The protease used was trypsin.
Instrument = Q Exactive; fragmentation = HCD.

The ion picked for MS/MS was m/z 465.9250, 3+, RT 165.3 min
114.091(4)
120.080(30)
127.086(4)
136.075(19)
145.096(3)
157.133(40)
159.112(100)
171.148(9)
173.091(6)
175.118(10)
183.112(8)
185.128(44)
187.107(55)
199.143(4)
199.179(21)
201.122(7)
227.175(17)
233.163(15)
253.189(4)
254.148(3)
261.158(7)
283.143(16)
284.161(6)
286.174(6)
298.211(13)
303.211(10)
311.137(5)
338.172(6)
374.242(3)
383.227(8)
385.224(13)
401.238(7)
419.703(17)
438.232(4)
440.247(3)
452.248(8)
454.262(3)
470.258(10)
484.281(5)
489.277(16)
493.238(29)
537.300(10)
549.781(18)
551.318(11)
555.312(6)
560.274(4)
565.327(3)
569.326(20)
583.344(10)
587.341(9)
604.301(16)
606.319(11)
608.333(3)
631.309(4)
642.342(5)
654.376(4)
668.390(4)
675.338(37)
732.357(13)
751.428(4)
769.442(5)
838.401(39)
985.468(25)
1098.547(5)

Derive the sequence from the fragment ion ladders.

The precursor, m/z 465.9250 with charge state 3+, has neutral mass 1394.753 Da.

The y ions, taken from the C-terminus, build up from water plus a proton (19.018):
y1 175.118: +156.100 = R
y2 303.211: +128.093 = K
y ion 489.277: +186.066 = perhaps W, or A + D, or E + G (order unknown)
y ion 604.301: +115.024 = D
y ion 675.338: +71.037 = A
y ion 838.401: +163.063 = Y
y ion 985.468: +147.067 = F
y ion 1098.547: +113.079 = L/I
Going from the last y ion to the whole peptide (MH+): 297.21 = unidentified residues

Reading from the N-terminal end, the b series starts at a proton (1.007):
b2 185.128: +184.121 = perhaps A + L/I (order unknown)
b3 298.211: +113.083 = L/I

That gives (184.121 Da)LLFYAD(186.066 Da)KR; these steps do not settle the rest. L stands for leucine or isoleucine, which have the same mass.

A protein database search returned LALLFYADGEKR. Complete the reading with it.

184.121 Da is LA, whose residues add up to 184.121.
186.066 Da is GE, whose residues add up to 186.064.
The peptide's calculated mass is 1394.756 Da.

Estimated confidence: 99%
Peak assignments: 120.080 is imm F | 136.075 is imm Y | 157.133 is a2 | 175.118 is y1 | 185.128 is b2 | 199.179 is LL-CO internal | 227.175 is LL internal | 233.163 is LF-CO internal | 261.158 is LF internal | 283.143 is FY-CO internal | 298.211 is b3 | 303.211 is y2 | 311.137 is FY internal | 338.172 is y6^2 | 374.242 is LLF internal | 419.703 is y7^2 | 489.277 is y4 | 493.238 is y8^2 | 537.300 is LLFY internal | 549.781 is y9^2 | 604.301 is y5 | 606.319 is y10^2 | 675.338 is y6 | 838.401 is y7 | 985.468 is y8 | 1098.547 is y9